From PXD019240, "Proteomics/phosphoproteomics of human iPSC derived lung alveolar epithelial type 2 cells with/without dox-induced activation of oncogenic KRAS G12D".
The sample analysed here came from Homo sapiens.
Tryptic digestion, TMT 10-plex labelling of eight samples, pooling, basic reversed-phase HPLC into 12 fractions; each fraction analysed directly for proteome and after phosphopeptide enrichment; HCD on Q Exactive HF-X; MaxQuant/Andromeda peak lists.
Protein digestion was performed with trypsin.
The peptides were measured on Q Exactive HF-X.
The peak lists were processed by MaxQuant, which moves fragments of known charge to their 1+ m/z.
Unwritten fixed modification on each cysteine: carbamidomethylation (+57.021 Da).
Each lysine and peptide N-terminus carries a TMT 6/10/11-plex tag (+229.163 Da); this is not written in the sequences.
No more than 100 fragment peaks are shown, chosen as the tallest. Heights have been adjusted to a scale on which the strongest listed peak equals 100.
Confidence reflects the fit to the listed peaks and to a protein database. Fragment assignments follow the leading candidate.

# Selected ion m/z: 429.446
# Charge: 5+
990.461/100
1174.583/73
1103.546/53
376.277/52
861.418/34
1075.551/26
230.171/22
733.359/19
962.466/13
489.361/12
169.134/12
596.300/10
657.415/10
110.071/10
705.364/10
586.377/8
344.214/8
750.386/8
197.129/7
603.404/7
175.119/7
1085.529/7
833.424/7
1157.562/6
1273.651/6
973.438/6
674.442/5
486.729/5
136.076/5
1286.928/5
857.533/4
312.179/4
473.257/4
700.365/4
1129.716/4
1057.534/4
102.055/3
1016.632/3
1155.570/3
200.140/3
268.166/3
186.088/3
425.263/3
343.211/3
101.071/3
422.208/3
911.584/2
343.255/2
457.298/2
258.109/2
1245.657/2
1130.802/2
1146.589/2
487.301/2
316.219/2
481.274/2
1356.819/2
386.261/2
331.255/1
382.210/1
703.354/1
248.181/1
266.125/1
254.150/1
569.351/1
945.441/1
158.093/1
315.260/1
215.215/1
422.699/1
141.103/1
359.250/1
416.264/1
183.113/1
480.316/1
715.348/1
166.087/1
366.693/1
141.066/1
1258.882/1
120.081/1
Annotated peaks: 376.277 y1 | 489.361 y2 | 603.404 y3 | 674.442 y4 | 344.214 b1 | 481.274 b2 | 596.300 b3 | 733.359 b4 | 861.418 b5 | 990.461 b6 | 1103.546 b7 | 1174.583 b8 | 1273.651 b9 | 359.250 y1-NH3 | 586.377 y3-NH3 | 657.415 y4-NH3 | 715.348 b4-H2O | 422.208 b5-H2O++ | 422.699 b5-NH3++ | 973.438 b6-NH3 | 486.729 b6-H2O++ | 1085.529 b7-H2O | 1157.562 b8-NH3 | 316.219 a1 | 705.364 a4 | 833.424 a5 | 962.466 a6 | 1075.551 a7 | 1146.589 a8 | 1245.657 a9 | 158.093 int(AN-CO) | 169.134 int(VP-CO) | 186.088 int(AN) | 197.129 int(VP) | 258.109 int(QE) | 266.125 int(HQ) | 268.166 int(AVP) | 382.210 int(PVAN) | 101.071 imm Q | 102.055 imm E | 110.071 imm H | 230.171 cleaved tag
Matches: {"NHDHQEIAVPVANLK": "99%"}
Mods: only the fixed ones | Monoisotopic mass: 2142.1951 Da | Cleavages seen: 13 of 14 | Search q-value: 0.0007